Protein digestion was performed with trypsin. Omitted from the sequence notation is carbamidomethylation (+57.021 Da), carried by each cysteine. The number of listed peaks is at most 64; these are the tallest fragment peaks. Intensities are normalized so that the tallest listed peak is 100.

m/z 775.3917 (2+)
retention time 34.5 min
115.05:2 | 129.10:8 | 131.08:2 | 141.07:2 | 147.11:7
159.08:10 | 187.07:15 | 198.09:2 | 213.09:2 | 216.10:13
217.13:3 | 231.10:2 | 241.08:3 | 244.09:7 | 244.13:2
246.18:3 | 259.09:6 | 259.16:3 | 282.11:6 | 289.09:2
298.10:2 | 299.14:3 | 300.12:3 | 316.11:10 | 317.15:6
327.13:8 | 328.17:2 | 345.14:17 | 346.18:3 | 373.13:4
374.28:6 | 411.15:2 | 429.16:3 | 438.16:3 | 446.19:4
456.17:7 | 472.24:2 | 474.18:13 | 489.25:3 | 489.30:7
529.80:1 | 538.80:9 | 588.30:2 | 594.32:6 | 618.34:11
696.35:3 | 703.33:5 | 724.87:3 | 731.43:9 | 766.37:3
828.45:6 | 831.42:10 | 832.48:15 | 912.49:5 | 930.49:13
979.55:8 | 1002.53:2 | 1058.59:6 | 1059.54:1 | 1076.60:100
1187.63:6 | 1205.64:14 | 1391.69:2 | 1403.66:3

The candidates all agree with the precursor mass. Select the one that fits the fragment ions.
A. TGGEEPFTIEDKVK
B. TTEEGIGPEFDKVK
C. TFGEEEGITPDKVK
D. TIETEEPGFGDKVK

A, which is TGGEEPFTIEDKVK. The b and y ion matches total 19 for A, 6 for B, 6 for C and 6 for D.

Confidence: 99%
Matched peaks: 115.05: internal GG | 129.10: y1-H2O | 131.08: a2 | 141.07: b2-H2O | 147.11: y1 | 159.08: b2 | 187.07: internal GE | 198.09: b3-H2O | 216.10: b3 | 231.10: internal EE-CO | 241.08: internal EE-H2O | 244.09: internal GGE | 244.13: internal DK | 246.18: y2 | 259.09: internal EE | 298.10: internal GEE-H2O | 316.11: internal GEE | 317.15: a4 | 327.13: b4-H2O | 328.17: internal PFT-H2O | 345.14: b4 | 346.18: internal PFT | 374.28: y3 | 446.19: a5 | 456.17: b5-H2O | 472.24: internal EDKV | 474.18: b5 | 489.30: y4 | 529.80: y9-H2O 2+ | 538.80: y9 2+ | 588.30: internal PFTIE | 594.32: y10-H2O 2+ | 618.34: y5 | 696.35: y12 2+ | 703.33: internal PFTIED | 724.87: y13 2+ | 731.43: y6 | 766.37: prec-H2O 2+ | 832.48: y7 | 979.55: y8 | 1058.59: y9-H2O | 1076.60: y9 | 1187.63: y10-H2O | 1205.64: y10 | 1391.69: y12 | 1403.66: b13